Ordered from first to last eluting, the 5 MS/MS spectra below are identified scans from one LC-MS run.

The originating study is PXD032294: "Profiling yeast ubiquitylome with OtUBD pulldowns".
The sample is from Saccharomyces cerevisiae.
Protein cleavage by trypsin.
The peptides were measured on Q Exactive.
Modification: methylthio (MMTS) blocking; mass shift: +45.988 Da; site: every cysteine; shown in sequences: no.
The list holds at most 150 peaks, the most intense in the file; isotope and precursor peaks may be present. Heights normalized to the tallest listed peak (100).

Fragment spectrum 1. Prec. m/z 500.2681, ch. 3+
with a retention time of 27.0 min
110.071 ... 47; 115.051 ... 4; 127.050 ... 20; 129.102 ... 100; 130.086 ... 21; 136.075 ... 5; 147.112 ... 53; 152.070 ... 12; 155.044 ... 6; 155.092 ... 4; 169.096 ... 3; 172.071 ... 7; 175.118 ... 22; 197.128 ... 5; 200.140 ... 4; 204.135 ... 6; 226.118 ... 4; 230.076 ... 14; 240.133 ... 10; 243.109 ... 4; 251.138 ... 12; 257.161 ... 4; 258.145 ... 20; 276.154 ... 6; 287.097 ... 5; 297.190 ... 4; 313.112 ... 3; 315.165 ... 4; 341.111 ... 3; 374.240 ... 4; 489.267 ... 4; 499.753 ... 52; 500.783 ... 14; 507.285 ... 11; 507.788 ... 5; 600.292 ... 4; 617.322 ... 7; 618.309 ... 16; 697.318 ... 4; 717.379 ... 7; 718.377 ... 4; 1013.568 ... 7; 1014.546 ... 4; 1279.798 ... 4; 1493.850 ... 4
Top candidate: GNDAKPAKVEDVQK
Chance of being right: 0.99
Ions assigned: y1-H2O (129.102), y1-NH3 (130.086), y1 (147.112), b2-NH3 (155.044), b2 (172.071), y2-H2O (257.161), y2-NH3 (258.145), b3 (287.097), int. AKP (297.190), int. DAK (315.165), b4-NH3 (341.111), y3 (374.240), y4 (489.267), y9++ (507.285), y9++ isotope (507.788), y5-H2O (600.292), y5 (618.309), y6 (717.379), y6 isotope (718.377), y9 (1013.568)

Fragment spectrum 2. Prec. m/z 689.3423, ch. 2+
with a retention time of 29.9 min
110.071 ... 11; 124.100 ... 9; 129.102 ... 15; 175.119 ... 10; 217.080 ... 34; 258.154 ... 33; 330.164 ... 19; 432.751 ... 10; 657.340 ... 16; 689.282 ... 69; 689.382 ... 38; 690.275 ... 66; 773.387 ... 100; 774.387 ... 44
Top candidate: SELM(ox)KPNAQSTR
Chance of being right: 0.90
Ions assigned: y1 (175.119), b2 (217.080), y2-H2O (258.154), b3 (330.164), precursor-CH4SO++ (657.340), y7 (773.387), y7 isotope (774.387)

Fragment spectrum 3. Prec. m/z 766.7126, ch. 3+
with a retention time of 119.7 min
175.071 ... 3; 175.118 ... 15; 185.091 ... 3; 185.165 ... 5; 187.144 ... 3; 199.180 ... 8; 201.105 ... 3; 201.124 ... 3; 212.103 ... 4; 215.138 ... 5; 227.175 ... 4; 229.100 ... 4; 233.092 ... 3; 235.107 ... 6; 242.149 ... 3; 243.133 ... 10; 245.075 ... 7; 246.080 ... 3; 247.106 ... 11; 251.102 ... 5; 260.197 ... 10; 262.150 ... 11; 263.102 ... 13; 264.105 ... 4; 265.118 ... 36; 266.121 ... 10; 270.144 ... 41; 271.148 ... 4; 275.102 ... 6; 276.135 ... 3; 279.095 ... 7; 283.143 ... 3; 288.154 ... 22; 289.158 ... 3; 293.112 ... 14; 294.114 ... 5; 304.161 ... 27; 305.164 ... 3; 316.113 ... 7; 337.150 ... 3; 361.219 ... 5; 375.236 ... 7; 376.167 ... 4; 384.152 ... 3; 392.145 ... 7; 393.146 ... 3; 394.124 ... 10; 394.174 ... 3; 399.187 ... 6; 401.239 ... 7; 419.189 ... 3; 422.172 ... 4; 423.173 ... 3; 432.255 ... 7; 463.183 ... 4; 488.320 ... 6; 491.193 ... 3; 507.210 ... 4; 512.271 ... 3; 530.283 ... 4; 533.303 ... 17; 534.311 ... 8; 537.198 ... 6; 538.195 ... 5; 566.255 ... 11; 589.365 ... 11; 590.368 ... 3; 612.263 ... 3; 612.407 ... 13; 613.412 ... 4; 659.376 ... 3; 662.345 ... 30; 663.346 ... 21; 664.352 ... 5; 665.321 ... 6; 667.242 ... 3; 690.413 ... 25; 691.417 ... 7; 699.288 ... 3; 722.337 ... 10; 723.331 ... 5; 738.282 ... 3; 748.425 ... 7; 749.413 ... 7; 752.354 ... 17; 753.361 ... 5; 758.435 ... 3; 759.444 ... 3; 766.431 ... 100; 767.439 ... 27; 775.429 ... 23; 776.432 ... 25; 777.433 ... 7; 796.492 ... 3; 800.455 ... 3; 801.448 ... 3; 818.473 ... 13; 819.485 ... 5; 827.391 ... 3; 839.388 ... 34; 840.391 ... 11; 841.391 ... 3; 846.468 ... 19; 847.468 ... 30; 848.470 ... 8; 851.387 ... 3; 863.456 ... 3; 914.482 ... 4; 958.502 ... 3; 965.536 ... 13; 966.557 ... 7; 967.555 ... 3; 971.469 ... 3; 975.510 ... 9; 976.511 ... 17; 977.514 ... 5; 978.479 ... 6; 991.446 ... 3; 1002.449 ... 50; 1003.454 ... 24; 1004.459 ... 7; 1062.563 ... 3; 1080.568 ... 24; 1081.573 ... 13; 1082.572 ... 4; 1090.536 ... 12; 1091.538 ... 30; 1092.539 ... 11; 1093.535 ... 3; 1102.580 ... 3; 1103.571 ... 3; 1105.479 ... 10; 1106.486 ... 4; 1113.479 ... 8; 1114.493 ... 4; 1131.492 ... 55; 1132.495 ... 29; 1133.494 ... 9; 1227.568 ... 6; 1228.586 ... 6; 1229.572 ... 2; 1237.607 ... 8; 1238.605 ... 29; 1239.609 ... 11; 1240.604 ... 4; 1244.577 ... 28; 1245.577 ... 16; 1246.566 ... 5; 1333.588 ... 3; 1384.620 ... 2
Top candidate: YDDLKSPGDNIDFQTTILSR
Chance of being right: 0.99
Ions assigned: y1 (175.118), a2 (251.102), y2 (262.150), b2 (279.095), y3 (375.236), b3 (394.124), y4 (488.320), b4 (507.210), y5 (589.365), y5 isotope (590.368), y6 (690.413), y6 isotope (691.417), b6 (722.337), y7-H2O (800.455), y7-NH3 (801.448), y7 (818.473), y8 (965.536), b9 (991.446), y9-H2O (1062.563), y9 (1080.568), y9 isotope (1081.573), y9 2nd isotope (1082.572), b10 (1105.479), b10 isotope (1106.486), b12 (1333.588)

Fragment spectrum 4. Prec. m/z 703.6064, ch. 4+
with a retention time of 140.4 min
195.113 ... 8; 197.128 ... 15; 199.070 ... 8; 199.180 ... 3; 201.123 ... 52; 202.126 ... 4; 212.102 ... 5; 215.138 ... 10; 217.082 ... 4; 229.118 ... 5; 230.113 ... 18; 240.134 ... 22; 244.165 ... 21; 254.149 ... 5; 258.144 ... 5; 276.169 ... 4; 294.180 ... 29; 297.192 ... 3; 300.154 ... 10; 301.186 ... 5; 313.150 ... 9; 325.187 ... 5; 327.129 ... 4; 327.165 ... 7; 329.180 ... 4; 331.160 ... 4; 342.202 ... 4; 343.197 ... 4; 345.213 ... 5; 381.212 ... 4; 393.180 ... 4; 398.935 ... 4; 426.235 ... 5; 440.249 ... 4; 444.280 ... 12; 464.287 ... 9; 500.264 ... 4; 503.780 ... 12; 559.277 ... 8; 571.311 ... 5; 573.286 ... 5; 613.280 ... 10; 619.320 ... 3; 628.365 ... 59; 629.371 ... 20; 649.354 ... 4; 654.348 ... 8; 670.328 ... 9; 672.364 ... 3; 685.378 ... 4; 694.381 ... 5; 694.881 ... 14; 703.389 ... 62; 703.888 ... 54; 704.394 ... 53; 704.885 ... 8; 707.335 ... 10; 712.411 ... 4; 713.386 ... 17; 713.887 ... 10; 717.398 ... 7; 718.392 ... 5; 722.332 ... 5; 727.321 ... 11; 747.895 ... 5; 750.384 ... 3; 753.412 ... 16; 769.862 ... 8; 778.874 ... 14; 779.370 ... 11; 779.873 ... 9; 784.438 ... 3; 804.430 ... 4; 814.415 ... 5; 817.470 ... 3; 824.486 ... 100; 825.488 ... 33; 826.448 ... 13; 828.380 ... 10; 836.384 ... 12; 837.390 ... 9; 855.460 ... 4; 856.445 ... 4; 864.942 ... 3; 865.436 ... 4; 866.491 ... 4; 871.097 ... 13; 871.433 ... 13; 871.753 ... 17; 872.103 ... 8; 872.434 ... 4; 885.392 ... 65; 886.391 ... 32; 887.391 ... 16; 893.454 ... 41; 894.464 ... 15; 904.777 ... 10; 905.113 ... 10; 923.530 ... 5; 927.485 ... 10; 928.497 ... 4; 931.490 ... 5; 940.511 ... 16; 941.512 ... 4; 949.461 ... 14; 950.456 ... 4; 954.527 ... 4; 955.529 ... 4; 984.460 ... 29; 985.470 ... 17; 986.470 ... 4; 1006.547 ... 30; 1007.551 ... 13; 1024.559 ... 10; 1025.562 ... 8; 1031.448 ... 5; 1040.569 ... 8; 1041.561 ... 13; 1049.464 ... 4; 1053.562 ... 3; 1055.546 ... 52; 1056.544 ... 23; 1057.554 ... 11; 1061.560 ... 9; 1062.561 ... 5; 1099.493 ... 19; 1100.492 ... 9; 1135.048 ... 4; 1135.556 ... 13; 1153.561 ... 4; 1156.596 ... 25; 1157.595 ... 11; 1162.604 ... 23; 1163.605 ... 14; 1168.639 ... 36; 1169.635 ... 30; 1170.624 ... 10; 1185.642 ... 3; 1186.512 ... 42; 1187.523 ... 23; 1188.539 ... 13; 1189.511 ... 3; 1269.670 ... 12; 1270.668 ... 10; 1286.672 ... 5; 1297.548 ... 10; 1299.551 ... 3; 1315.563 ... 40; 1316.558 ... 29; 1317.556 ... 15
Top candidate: VTGATIVNRVEDLKESDVGTNCGLFK
Chance of being right: 0.99
Ions assigned: b2 (201.123), b2 isotope (202.126), int. TGA-H2O (212.102), int. TGA (230.113), b3-H2O (240.134), b3 (258.144), y2-H2O (276.169), y2 (294.180), a4 (301.186), b4 (329.180), int. TGAT (331.160), int. GATI (343.197), y4 (464.287), y5 (613.280), y13++ (722.332), y6 (727.321), y14-H2O++ (769.862), y14++ (778.874), y14++ isotope (779.370), y14++ 2nd isotope (779.873), b15-H2O++ (804.430), y7 (828.380), y15++ (836.384), y24+++ (871.097), y24+++ isotope (871.433), y8 (885.392), y8 isotope (886.391), y8 2nd isotope (887.391), y25+++ (904.777), y25+++ isotope (905.113), y9 (984.460), y9 isotope (985.470), y9 2nd isotope (986.470), y10 (1099.493), y10 isotope (1100.492), y20++ (1135.048), y11 (1186.512), y11 isotope (1187.523), y12-H2O (1297.548), y12 (1315.563), y12 isotope (1316.558), y12 2nd isotope (1317.556)

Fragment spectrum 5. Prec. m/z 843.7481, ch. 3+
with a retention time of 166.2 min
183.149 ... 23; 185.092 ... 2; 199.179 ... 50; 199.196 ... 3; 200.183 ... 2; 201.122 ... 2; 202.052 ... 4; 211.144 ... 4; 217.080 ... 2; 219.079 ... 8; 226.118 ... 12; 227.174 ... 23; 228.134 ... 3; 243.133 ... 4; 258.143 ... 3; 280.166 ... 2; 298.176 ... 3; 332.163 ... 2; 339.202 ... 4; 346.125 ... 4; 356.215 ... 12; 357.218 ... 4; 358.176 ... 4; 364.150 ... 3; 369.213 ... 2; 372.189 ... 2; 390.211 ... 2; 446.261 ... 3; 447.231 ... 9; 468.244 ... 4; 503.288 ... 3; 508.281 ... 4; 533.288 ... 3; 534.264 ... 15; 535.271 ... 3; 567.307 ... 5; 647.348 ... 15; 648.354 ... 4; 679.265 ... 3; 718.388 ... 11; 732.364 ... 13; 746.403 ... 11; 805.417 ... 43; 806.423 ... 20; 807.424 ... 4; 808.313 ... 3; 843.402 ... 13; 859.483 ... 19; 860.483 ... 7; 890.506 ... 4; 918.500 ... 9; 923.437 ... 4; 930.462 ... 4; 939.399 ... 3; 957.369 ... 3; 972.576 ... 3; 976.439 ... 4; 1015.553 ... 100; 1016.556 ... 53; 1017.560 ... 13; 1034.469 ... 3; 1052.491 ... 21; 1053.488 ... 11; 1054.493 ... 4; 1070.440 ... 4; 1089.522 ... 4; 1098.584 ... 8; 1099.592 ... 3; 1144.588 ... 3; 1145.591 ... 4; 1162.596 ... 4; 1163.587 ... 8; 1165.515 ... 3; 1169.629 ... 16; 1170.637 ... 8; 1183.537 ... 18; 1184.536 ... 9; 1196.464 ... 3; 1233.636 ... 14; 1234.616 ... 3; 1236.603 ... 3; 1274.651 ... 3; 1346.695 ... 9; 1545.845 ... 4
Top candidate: LIEFGFTDEMIAM(ox)PISALSGGWK
Chance of being right: 0.99
Ions assigned: int. PI-CO (183.149), a2 (199.179), a2 isotope (200.183), int. IS (201.122), int. PI (211.144), int. TD (217.080), int. AM(ox) (219.079), b2 (227.174), int. IE (243.133), int. LSG (258.143), int. PIS-H2O (280.166), int. PIS (298.176), int. IAM(ox) (332.163), int. TDE (346.125), b3 (356.215), b3 isotope (357.218), int. M(ox)PI (358.176), int. FTD (364.150), int. PISA (369.213), y3 (390.211), y4 (447.231), b4 (503.288), y10++ (508.281), y5 (534.264), y5 isotope (535.271), y6 (647.348), y6 isotope (648.354), y7 (718.388), y8 (805.417), y8 isotope (806.423), y8 2nd isotope (807.424), y9 (918.500), b8 (923.437), y10 (1015.553), y10 isotope (1016.556), y10 2nd isotope (1017.560), b9-H2O (1034.469), b9 (1052.491), b9 isotope (1053.488), b9 2nd isotope (1054.493), y11-CH4SO (1098.584), y11-CH4SO isotope (1099.592), y11-H2O (1144.588), y11 (1162.596), b10-H2O (1165.515), y12-CH4SO (1169.629), y12-CH4SO isotope (1170.637), b10 (1183.537), b10 isotope (1184.536), y12 (1233.636), y13 (1346.695)